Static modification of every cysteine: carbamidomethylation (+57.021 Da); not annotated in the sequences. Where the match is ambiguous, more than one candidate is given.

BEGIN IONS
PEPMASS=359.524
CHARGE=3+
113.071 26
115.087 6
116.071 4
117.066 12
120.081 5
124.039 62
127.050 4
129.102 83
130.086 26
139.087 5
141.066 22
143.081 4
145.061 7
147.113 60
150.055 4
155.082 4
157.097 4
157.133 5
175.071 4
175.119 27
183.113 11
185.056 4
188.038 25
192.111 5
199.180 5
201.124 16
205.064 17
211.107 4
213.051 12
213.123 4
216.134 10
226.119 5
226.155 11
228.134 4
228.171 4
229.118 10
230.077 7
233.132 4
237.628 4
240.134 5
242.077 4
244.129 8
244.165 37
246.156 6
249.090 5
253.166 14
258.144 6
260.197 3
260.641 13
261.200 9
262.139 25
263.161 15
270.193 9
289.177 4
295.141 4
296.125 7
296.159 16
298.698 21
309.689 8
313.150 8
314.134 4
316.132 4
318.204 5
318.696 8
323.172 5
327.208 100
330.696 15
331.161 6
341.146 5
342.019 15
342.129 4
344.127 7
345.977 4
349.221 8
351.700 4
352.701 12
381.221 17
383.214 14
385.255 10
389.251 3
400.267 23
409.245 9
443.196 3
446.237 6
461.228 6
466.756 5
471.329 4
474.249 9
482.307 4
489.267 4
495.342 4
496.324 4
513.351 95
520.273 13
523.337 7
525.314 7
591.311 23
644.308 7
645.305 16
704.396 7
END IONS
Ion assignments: 117.066 is a(2) | 127.050 is b(2)-18 | 145.061 is b(2) | 175.119 is y(1) | 192.111 is y(3)^2 | 242.077 is b(3)-18 | 246.156 is y(2) | 260.641 is y(4)^2 | 296.159 is y(5)^2 | 352.701 is y(6)^2 | 383.214 is y(3) | 409.245 is y(7)^2 | 466.756 is y(8)^2 | 520.273 is y(4) | 591.311 is y(5) | 704.396 is y(6)
Proposed peptide: GSDLIAHHAR [0.90]
PTMs: none; Chemical formula: C45H73N17O14; Intensity explained: 14%; Backbone bonds with an ion: 8 of 9; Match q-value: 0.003; Source protein: Nibrin (NBN, O60934); Taxon: Homo sapiens; Precursor neutral mass: 1075.550 Da; Cleavage: one end was not made by the enzyme; Residues whose order the peaks leave open: G1-S2

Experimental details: The analysed material came from Homo sapiens. Sample details: material: purified recombinant MRN complex with ATM and DNA; strain: Expi293F (expression host); treatment: BS3 crosslinking with 80 bp dsDNA, ATP and ATM; extract: in-gel trypsin digest. The proteins were cleaved with trypsin. Instrument for these spectra: Orbitrap Exploris 480. Multiply charged fragments may be listed at their singly charged m/z, since the data were charge-deconvoluted.